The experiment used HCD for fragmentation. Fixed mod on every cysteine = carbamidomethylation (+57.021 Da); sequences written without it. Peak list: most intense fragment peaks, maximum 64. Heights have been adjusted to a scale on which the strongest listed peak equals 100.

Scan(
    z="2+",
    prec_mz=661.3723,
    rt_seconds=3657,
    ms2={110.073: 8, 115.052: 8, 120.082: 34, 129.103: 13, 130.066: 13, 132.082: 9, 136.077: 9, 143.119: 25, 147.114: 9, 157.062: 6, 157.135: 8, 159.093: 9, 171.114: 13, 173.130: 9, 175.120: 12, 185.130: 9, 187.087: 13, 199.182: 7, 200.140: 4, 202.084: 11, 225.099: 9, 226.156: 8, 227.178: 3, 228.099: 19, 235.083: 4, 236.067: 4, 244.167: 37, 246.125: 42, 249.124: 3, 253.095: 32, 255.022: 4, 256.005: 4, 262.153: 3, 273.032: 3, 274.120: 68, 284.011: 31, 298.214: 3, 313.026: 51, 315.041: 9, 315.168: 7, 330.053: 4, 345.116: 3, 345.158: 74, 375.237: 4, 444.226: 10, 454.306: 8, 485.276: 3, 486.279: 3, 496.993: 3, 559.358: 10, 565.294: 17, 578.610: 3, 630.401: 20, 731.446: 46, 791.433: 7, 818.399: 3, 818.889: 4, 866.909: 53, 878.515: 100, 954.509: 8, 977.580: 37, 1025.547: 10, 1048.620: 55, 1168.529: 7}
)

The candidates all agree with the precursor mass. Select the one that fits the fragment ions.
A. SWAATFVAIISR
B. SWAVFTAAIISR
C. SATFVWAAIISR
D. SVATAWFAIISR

B
b and y ions matched: 8 for A, 12 for B, 5 for C and 4 for D.

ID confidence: secure
Peak labels: 878.515 is y8, 345.158 is b3, 274.120 is b2, 1048.620 is y10, 731.446 is y7, 246.125 is a2, 977.580 is y9, 120.082 is immonium F, 143.119 is internal AV-28, 630.401 is y6, 171.114 is internal AV, 175.120 is y1, 444.226 is b4, 559.358 is y5, 159.093 is immonium W, 185.130 is internal AI, 157.135 is internal AI-28, 199.182 is internal II-28, 375.237 is y3, 227.178 is internal II, 262.153 is y2, 298.214 is internal AII, 249.124 is internal FT